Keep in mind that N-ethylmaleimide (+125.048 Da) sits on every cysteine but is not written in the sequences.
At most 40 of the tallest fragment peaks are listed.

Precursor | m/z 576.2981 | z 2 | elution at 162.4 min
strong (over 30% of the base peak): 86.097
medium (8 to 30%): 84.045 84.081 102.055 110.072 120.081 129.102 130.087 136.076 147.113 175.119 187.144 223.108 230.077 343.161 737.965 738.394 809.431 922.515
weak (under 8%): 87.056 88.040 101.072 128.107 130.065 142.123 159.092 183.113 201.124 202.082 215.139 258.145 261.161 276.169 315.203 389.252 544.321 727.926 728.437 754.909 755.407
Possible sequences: {"NDLAYWLTR": "almost certain"}
Calculated monoisotopic mass: 1150.5771 Da; Precursor mass error: +3.9 ppm; Bond coverage: 6 of 8; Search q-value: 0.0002; Order taken from the database: N1-D2, Y5-W6
Labelled peaks: 86.097: imm(L/I) | 87.056: a1 | 88.040: imm(D) | 136.076: imm(Y) | 159.092: imm(W) | 175.119: y1 | 187.144: internal-LT-CO | 202.082: a2 | 215.139: internal-LT | 230.077: b2 | 276.169: y2 | 343.161: b3 | 389.252: y3 | 738.394: y5 | 809.431: y6 | 922.515: y7

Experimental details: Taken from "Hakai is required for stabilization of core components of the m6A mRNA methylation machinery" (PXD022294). The sample originates from Drosophila melanogaster. Conditions of this sample: strain: S2R+; material: cells; genotype: control knockdown (lacZ dsRNA). The enzyme used for digestion was trypsin. Which instrument and fragmentation? Q Exactive Plus and HCD.